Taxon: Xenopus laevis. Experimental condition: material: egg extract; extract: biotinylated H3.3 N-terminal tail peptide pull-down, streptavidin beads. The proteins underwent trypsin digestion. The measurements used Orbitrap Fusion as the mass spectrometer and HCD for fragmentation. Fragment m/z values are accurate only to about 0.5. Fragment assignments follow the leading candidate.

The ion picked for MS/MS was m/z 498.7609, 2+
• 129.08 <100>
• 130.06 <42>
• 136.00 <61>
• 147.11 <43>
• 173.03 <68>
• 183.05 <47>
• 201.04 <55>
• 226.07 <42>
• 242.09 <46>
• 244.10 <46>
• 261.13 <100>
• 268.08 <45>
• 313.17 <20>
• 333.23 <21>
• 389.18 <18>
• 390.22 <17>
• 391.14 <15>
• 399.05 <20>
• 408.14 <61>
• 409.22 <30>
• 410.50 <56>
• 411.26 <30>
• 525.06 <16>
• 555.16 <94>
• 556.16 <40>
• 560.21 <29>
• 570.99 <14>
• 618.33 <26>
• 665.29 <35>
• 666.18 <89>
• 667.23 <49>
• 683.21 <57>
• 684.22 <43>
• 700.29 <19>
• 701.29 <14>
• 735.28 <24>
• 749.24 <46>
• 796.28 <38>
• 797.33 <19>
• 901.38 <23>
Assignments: y2 = 261.13; y1-H2O = 129.08; y4 = 555.16; a2 = 173.03; y3 = 408.14; y5 = 683.21; b2 = 201.04; b2-H2O = 183.05; y1 = 147.11; y4 iso1 = 556.16; y6 = 796.28; y6^2 = 399.05; y6 iso1 = 797.33
Matches:
  EAIQFFNK, probability 99%
Molecular formula: C47H69N11O13
Precursor mass error: -0.4 ppm
Share of listed intensity explained: 45%
Bonds covered: 6 of 7
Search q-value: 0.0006
Measured neutral mass: 995.507 Da